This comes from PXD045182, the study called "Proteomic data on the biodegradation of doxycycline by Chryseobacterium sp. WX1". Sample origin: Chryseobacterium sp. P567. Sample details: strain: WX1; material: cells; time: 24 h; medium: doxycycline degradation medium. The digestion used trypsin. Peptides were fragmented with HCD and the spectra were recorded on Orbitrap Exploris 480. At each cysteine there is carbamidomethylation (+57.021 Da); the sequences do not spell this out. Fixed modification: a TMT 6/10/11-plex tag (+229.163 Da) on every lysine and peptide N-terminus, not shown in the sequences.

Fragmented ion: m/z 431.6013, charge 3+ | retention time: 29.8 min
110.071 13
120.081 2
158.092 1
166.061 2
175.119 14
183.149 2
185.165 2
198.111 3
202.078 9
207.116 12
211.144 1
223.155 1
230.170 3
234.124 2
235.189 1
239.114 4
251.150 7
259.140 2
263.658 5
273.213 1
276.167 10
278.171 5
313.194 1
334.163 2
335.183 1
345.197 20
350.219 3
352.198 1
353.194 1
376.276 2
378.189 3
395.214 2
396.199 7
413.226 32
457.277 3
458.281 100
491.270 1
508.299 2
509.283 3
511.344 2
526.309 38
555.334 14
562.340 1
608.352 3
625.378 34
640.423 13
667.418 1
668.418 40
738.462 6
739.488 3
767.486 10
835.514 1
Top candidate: DLPIVIHTR - confident
Formula: C56[13C]4H102N15[15N]O15
Calculated mass: 1291.7815 Da
Explained intensity: 91%
Bonds covered: 8 of 8
Neutral mass: 1291.782 Da
Order taken from the database: none
Ions assigned:
mz,ion
110.071,immonium H
158.092,y1-17
175.119,y1
183.149,int(LP-28)
198.111,y3-18^2
207.116,y3^2
211.144,int(LP)
223.155,int(IH-28)
230.170,tag ion
239.114,int(HT)
251.150,int(IH)
259.140,y2-17
263.658,y4^2
276.167,y2
313.194,y5^2
345.197,b1
350.219,int(VIH)
352.198,int(IHT)
395.214,y3-18
396.199,y3-17
413.226,y3
458.281,b2
508.299,y4-18
509.283,y4-17
526.309,y4
555.334,b3
608.352,y5-17
625.378,y5
640.423,a4
668.418,b4
738.462,y6
739.488,a5
767.486,b5
835.514,y7